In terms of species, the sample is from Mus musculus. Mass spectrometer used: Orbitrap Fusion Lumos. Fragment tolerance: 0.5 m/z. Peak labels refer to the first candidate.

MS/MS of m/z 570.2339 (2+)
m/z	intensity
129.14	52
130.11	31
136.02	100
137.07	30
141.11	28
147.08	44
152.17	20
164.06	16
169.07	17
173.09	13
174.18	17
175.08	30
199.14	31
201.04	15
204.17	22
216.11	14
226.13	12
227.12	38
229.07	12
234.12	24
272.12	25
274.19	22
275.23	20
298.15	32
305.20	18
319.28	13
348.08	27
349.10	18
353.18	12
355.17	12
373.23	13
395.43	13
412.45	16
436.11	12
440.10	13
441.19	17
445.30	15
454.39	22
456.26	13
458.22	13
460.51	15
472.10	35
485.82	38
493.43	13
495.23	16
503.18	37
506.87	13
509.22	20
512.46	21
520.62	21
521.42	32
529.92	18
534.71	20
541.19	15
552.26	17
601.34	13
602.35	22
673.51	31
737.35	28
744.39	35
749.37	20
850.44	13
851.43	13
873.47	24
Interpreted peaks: 147.08 [y1 +K]; 204.17 [y2 +G]; 319.28 [y3 +D]; 601.34 [y5 +S[+79.9663]D]; 534.71 [y10++]; 169.07 [b2 +AP]; 298.15 [b3 +E]; 440.10 [b5 +AA]; 129.14 [y1-H2O]; 503.18 [y5-H3PO4]; 602.35 [y6-H3PO4]; 673.51 [y7-H3PO4]; 744.39 [y8-H3PO4]; 873.47 [y9-H3PO4]; 485.82 [y10-H3PO4++]; 141.11 [a2]; 521.42 [prec-H3PO4++]
Peptide matches: {"APEAAVS[+79.9663]DDGK": "99%"}
Theoretical neutral mass: 1138.4543 Da | Error: -1.0 ppm | Matched intensity: 33% | Protein match: Neuron navigator 1 (Nav1, Q8CH77) | Residues whose order the peaks leave open: S7-D8